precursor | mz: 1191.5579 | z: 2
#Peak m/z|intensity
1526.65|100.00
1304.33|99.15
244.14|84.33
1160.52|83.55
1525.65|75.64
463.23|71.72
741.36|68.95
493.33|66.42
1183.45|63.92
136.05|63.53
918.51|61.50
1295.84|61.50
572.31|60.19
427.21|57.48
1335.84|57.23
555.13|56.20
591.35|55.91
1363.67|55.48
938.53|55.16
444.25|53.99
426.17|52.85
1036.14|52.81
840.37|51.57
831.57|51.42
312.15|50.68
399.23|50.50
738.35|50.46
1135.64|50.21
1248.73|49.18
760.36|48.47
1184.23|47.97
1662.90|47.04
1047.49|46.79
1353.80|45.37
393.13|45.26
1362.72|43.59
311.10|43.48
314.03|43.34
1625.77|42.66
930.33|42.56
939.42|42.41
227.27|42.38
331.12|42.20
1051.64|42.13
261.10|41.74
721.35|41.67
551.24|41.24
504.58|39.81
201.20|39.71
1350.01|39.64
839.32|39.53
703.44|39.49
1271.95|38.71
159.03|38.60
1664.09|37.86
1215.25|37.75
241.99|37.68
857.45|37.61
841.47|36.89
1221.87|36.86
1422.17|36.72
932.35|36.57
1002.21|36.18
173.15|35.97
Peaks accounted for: 760.36 = y6, 831.57 = y7, 918.51 = y8, 1047.49 = y9, 1160.52 = y10, 1362.72 = y12, 1525.65 = y13, 244.14 = b2, 331.12 = b3, 444.25 = b4, 572.31 = b5, 857.45 = b7, 1135.64 = b9, 1335.84 = b11, 426.17 = b4-H2O, 427.21 = b4-NH3, 741.36 = b6-NH3, 136.05 = immonium Y, 159.03 = immonium W
Rank 1: QDSIQWVYDSLESAQEDIQK - confident
Modifications: none
Molecular formula: C103H156N26O39
Error: -0.4 ppm
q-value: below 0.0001
Protein's organism: Mus musculus
Precursor neutral mass: 2381.101 Da
Residues the ladder does not order: Q1-D2, W6-V7, Q15-K20

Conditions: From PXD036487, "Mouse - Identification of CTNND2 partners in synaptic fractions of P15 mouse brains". The sample was prepared from Mus musculus. Sample conditions: strain: Swiss; material: brain synaptic membrane fraction; time: postnatal day 15. The peptides result from digestion with trypsin. Instrument: Orbitrap Fusion, HCD. MS2 resolution: low (0.5 m/z tolerance).